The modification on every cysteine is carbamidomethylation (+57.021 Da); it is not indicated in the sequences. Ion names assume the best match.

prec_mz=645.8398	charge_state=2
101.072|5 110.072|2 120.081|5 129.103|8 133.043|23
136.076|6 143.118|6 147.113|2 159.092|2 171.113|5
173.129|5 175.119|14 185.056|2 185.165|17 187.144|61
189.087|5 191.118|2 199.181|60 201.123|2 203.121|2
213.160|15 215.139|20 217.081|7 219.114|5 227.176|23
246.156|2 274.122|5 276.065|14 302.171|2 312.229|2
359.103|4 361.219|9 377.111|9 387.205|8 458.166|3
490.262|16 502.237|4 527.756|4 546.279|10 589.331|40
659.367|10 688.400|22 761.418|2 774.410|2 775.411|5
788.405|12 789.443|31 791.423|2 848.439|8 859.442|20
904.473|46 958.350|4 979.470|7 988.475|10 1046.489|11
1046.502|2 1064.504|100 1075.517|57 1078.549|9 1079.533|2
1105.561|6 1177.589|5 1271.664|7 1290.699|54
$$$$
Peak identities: imm. C(cam) at 133.043, int. TV-CO at 173.129, y1 at 175.119, int. DT-CO at 189.087, a2 at 199.181, int. TV at 201.123, int. DT at 217.081, b2 at 227.176, int. LC at 274.122, int. CD at 276.065, int. CDT-H2O at 359.103, y3 at 361.219, int. CDT at 377.111, b3 at 387.205, y4 at 490.262, b4 at 502.237, y5 at 589.331, y6 at 688.400, y7 at 789.443, y8 at 904.473, y9-H2O at 1046.489, y9 at 1064.504, y10 at 1177.589
Candidate: LLCDTVVESVR - 99%
Monoisotopic mass: 1289.6649 Da; Intensity explained: 53%; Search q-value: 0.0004; Neutral mass: 1289.665 Da

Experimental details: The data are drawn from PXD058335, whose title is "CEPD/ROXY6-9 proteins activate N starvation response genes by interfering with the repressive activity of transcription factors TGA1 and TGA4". The material is from Arabidopsis thaliana. Sample details: strain: Col-0; material: root; treatment: biotin 150 µM, 1 h; extract: streptavidin pull-down of biotinylated proteins. The proteins were cleaved with trypsin. The mass spectrometer used for acquisition was Q Exactive HF. Processing: isotope clusters collapsed and converted to charge 1; other peaks left as measured.